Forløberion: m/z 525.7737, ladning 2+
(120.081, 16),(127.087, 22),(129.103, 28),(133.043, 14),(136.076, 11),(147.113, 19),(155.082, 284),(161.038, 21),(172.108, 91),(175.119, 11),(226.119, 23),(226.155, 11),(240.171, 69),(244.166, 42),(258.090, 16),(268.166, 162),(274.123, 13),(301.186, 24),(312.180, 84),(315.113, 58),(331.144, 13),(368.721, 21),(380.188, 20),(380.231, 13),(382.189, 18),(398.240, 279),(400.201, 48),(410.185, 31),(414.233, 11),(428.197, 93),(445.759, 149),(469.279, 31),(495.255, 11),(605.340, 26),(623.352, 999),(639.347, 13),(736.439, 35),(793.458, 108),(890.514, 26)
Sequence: C(cam)PGLPGAPGPK (99%)
Modifications: carbamidomethylation on C1
Molecular formula: C46H75N13O13S
Calculated mass: 1049.5328 Da
Cleavages seen: 9 of 10
Measured neutral mass: 1049.533 Da
Order not shown by the fragments: P5-G6
Explained peaks:
(120.081, 16) (?),(127.087, 22) (internal PG-CO),(129.103, 28) (y1-H2O),(133.043, 14) (a1),(136.076, 11) (?),(147.113, 19) (y1),(155.082, 284) (internal PG),(161.038, 21) (?),(172.108, 91) (?),(175.119, 11) (?),(226.119, 23) (internal PGA),(226.155, 11) (y2-H2O),(240.171, 69) (?),(244.166, 42) (y2),(258.090, 16) (b2),(268.166, 162) (internal PGL),(274.123, 13) (?),(301.186, 24) (y3),(312.180, 84) (y7++),(315.113, 58) (b3),(331.144, 13) (?),(368.721, 21) (y8++),(380.188, 20) (?),(380.231, 13) (y4-H2O),(382.189, 18) (?),(398.240, 279) (y4),(400.201, 48) (a4),(410.185, 31) (b4-H2O),(414.233, 11) (?),(428.197, 93) (b4),(445.759, 149) (y10++),(469.279, 31) (y5),(495.255, 11) (?),(605.340, 26) (?),(623.352, 999) (y7),(639.347, 13) (?),(736.439, 35) (y8),(793.458, 108) (y9),(890.514, 26) (y10)

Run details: Sample species: Homo sapiens. Tandem mass spectra were obtained by HCD.